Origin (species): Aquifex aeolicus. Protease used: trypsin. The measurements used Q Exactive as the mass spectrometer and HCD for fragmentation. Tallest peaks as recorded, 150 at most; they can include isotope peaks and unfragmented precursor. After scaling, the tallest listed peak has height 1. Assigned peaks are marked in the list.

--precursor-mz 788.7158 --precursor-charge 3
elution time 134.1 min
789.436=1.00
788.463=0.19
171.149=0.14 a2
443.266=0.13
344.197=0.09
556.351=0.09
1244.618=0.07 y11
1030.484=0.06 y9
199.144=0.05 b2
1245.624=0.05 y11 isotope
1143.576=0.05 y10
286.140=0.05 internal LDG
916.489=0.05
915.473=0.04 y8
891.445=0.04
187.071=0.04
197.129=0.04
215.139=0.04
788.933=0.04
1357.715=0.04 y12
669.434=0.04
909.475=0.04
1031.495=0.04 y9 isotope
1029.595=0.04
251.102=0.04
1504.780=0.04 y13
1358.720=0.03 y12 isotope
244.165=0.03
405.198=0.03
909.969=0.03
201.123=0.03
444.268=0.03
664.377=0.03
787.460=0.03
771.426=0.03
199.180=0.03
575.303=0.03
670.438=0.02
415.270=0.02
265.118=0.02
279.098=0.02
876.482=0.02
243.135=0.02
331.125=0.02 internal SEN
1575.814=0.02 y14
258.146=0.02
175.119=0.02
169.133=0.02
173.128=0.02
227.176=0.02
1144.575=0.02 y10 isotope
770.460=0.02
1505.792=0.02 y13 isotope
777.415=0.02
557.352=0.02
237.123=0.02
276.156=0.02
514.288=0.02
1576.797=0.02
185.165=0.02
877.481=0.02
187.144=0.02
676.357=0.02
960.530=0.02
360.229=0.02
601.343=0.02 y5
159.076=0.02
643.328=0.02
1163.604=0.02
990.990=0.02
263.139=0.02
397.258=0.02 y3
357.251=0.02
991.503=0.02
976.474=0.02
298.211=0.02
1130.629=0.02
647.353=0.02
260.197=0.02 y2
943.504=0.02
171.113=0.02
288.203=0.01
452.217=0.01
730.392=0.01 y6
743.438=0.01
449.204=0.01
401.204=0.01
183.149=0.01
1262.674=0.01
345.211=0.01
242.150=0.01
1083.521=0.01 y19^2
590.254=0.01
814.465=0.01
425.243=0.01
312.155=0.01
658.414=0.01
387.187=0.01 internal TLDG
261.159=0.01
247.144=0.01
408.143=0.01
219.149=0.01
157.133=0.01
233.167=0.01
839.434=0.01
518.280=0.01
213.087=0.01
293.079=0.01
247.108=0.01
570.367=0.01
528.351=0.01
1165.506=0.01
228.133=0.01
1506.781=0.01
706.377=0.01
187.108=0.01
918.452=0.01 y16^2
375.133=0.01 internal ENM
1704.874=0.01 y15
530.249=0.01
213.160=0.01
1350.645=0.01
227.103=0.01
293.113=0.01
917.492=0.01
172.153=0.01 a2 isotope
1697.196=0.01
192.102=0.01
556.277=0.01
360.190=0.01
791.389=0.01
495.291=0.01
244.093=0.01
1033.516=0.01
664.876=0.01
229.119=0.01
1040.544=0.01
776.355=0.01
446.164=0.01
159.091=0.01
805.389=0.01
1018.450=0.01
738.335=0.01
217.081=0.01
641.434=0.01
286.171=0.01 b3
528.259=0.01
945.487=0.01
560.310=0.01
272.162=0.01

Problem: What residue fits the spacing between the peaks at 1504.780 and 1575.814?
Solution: The gap equals 71.034 and corresponds to alanine (A), which has a residue mass of 71.037.

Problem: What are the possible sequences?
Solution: VVSENMEAFLTLDGQEGFHLK (0.90)

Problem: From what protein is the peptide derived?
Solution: NAD kinase (nadK, O67055), residues 219 to 239.